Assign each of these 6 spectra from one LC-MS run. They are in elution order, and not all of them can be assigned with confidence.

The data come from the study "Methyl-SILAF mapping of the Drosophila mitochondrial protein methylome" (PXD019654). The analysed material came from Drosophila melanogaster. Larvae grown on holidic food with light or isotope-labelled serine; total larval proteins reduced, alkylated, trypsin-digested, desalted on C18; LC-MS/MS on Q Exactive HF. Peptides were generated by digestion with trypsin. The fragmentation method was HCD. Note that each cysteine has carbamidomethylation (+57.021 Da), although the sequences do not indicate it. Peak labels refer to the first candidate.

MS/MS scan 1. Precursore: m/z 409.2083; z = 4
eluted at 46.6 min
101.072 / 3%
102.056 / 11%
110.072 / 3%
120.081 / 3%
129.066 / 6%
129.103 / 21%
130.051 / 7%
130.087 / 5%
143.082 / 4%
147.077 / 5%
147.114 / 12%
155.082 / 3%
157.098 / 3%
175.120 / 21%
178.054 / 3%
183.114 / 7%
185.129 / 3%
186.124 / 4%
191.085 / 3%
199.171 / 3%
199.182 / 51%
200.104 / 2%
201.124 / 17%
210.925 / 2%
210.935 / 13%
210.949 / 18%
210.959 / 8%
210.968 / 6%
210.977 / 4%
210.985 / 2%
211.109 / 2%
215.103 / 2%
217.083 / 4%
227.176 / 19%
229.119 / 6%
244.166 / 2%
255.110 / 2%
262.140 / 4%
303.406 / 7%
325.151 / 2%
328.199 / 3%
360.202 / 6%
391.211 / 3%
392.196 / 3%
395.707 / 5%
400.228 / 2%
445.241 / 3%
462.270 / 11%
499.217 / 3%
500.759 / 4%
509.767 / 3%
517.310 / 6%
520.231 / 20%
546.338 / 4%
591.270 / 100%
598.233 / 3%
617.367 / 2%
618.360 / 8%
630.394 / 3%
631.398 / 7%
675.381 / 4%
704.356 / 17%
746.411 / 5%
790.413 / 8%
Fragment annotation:
  175.120 y1
  546.338 y4
  675.381 y5
  790.413 y6
  395.707 y6++
  445.241 y7++
  509.767 y8++
  157.098 b2
  400.228 y3-H2O
  500.759 y8-H2O++
  499.217 b6-H2O
  129.103 a2
  186.124 a3
  102.056 Imm-E
Best match: VGGSSEVEVN[+0.9840]EKKDR, probability 0.95
Error: +5.3 ppm; Source protein: Heat shock protein 60A (Hsp60A, O02649); Taxon: Drosophila melanogaster

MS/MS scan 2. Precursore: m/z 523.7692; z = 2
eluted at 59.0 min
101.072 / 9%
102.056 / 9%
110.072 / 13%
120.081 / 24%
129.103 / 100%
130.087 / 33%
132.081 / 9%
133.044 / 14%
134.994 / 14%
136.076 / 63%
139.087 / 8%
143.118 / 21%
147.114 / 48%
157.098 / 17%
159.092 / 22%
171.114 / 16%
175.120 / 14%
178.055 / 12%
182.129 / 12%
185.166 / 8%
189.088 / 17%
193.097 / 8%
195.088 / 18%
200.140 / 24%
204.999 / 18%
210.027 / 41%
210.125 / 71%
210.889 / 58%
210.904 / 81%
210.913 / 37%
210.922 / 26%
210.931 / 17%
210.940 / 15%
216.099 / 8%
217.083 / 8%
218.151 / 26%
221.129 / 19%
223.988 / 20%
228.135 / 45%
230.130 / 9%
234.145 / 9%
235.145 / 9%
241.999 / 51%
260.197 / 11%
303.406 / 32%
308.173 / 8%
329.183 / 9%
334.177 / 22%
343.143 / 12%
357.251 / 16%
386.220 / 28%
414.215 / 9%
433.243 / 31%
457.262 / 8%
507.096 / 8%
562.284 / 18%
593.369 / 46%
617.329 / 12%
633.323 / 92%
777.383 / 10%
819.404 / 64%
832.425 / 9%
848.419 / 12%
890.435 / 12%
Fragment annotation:
  147.114 y1
  218.151 y2
  433.243 y4
  562.284 y5
  633.323 y6
  819.404 y7
  890.435 y8
  157.098 b1
  228.135 b2
  414.215 b3
  130.087 y1-NH3
  329.183 y3-NH3
  210.125 b2-H2O
  129.103 a1
  200.140 a2
  386.220 a3
  189.088 internal ES-CO
  216.099 internal SQ
  217.083 internal ES
  101.072 Imm-Q
  102.056 Imm-E
  159.092 Imm-W
Best match: [+27.9949]-KAWAESQAK, probability 0.90
Error: +4.4 ppm; Source protein: Reduction of Rh1, isoform A (roh, Q0E8X7); Taxon: Drosophila melanogaster

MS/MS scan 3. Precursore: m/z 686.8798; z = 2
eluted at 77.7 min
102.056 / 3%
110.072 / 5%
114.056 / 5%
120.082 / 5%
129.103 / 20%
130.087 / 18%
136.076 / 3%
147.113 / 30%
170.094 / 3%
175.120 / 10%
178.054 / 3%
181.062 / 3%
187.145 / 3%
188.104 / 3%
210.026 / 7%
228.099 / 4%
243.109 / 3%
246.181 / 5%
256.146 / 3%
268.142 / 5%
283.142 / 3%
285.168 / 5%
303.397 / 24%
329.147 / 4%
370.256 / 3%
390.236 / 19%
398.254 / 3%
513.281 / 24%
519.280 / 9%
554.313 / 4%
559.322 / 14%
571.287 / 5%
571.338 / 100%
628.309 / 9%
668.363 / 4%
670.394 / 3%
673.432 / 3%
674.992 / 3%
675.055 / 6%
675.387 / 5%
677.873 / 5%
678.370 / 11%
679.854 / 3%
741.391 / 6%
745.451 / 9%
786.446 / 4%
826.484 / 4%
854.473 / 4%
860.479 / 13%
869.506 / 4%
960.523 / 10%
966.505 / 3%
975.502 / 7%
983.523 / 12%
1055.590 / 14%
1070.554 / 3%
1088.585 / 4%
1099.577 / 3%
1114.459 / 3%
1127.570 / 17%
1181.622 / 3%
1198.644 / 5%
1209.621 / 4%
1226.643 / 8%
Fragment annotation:
  147.113 y1
  246.181 y2
  390.236 y4
  519.280 y5
  745.451 y7
  860.479 y8
  975.502 y9
  1088.585 y10
  285.168 b2
  398.254 b3
  513.281 b4
  628.309 b5
  741.391 b6
  854.473 b7
  983.523 b8
  1070.554 b9
  1127.570 b10
  1226.643 b11
  129.103 y1-H2O
  130.087 y1-NH3
  268.142 b2-NH3
  966.505 b8-NH3
  1209.621 b11-NH3
  370.256 a3
  826.484 a7
  1099.577 a10
  1198.644 a11
  677.873 prec-H2O++
  678.370 prec-NH3++
  102.056 Imm-E
Best match: QRIN[+0.9840]DLIESGVK, probability 0.98
Error: +6.7 ppm

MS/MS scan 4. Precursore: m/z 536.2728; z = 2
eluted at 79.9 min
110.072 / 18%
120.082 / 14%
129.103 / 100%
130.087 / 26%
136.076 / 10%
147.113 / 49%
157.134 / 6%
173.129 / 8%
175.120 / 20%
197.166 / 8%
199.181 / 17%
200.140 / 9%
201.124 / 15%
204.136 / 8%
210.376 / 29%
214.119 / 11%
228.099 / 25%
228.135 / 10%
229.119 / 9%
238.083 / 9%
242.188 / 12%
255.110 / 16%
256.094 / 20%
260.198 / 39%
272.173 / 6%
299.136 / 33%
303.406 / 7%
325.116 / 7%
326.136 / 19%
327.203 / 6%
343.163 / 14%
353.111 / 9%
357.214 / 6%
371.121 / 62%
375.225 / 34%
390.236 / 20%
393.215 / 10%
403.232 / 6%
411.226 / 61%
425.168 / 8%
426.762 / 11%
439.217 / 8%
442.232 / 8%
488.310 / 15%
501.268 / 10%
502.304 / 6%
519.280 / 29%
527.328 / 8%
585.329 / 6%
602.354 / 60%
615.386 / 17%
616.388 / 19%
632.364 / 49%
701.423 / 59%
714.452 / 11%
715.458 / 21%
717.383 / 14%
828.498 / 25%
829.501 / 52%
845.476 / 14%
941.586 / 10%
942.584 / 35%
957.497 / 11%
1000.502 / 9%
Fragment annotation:
  147.113 y1
  260.198 y2
  375.225 y3
  488.310 y4
  602.354 y5
  701.423 y6
  1000.502 y9
  256.094 b3
  371.121 b4
  129.103 y1-H2O
  130.087 y1-NH3
  242.188 y2-H2O
  357.214 y3-H2O
  585.329 y5-NH3
  238.083 b3-H2O
  353.111 b4-H2O
  228.099 a3
  327.203 internal VNI
  343.163 internal NID
  442.232 internal DVNI
Best match: AD[-18.0106]SDVNIDLK, probability 0.65; or ADS[-18.0106]DVNIDLK, probability 0.15; or ADSD[-18.0106]VNIDLK, probability 0.10
Source protein: Voltage-dependent anion-selective channel (porin, Q94920); Taxon: Drosophila melanogaster

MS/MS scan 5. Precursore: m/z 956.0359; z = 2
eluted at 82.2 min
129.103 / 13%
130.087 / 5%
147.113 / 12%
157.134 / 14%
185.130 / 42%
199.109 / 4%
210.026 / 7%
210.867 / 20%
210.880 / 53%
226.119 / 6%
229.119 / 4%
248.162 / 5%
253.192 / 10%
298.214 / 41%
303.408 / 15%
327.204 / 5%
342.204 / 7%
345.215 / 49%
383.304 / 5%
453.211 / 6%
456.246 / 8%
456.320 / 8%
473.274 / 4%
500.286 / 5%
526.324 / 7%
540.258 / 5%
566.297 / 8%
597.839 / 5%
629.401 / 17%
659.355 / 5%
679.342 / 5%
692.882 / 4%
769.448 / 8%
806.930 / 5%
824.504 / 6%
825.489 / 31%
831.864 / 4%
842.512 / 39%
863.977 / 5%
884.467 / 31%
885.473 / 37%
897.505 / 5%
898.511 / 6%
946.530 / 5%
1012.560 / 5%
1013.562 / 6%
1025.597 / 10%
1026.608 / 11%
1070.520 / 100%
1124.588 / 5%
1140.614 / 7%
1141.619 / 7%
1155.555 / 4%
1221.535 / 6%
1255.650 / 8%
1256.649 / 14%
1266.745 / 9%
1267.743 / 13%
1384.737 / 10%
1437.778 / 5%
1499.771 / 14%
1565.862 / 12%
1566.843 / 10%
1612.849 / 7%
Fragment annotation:
  147.113 y1
  248.162 y2
  345.215 y3
  473.274 y4
  659.355 y5
  1013.562 y8
  1141.619 y9
  1256.649 y10
  1384.737 y11
  692.882 y11++
  1499.771 y12
  1612.849 y13
  806.930 y13++
  185.130 b2
  298.214 b3
  526.324 b5
  769.448 b7
  897.505 b8
  1025.597 b9
  1437.778 b12
  1565.862 b13
  129.103 y1-H2O
  130.087 y1-NH3
  327.204 y3-H2O
  456.246 y4-NH3
  1124.588 y9-NH3
  157.134 a2
  946.530 prec-H2O++
  342.204 internal LID
  500.286 internal KDQK
  898.511 b8 M+1
  1026.608 b9 M+1
Best match: ALLIDKDQKPQ[+0.9840]WQPTK as its M+1 isotope, probability 0.60; or ALLIDKDQ[+0.9840]KPQWQPTK as its M+1 isotope, probability 0.25
Source protein: 3-hydroxyisobutyryl-CoA hydrolase, mitochondrial (Hibch, Q86BP1); Taxon: Drosophila melanogaster

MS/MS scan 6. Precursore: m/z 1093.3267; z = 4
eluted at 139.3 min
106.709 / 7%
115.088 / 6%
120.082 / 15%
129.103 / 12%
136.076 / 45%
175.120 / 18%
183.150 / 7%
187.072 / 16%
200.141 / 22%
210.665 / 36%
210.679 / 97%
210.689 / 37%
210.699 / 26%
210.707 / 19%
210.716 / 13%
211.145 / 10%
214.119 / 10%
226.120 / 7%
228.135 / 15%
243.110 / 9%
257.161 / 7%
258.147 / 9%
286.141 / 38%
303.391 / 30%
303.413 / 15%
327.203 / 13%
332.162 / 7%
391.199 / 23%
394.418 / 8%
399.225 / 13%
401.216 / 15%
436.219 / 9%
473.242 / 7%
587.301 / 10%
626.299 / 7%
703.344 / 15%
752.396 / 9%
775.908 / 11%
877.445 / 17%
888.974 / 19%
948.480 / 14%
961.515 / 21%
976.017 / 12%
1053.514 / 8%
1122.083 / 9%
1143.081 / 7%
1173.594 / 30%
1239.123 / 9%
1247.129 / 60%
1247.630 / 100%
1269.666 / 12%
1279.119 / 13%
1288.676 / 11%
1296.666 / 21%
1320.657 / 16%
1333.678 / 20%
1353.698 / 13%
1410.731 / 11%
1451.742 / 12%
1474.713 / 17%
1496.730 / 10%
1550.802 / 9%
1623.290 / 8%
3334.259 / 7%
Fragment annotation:
  175.120 y1
  401.216 y3
  877.445 y7
  948.480 y8
  1173.594 y10
  587.301 y10++
  1320.657 y11
  1247.129 y21++
  1296.666 y22++
  187.072 b2
  286.141 b3
  399.225 b4
  961.515 b9
  888.974 b17++
  1269.666 b13-H2O
  258.147 a3
  226.120 internal PAG
  327.203 internal VNI
  120.082 Imm-F
  136.076 Imm-Y
  1247.630 y21++ M+1
Best match: DAVLSGYRVPAGTYVNIVPLNALTRDEYFPQASEFLPER as its M+2 isotope, probability 0.85
Source protein: Probable cytochrome P450 12a4, mitochondrial (Cyp12a4, Q9VE00); Taxon: Drosophila melanogaster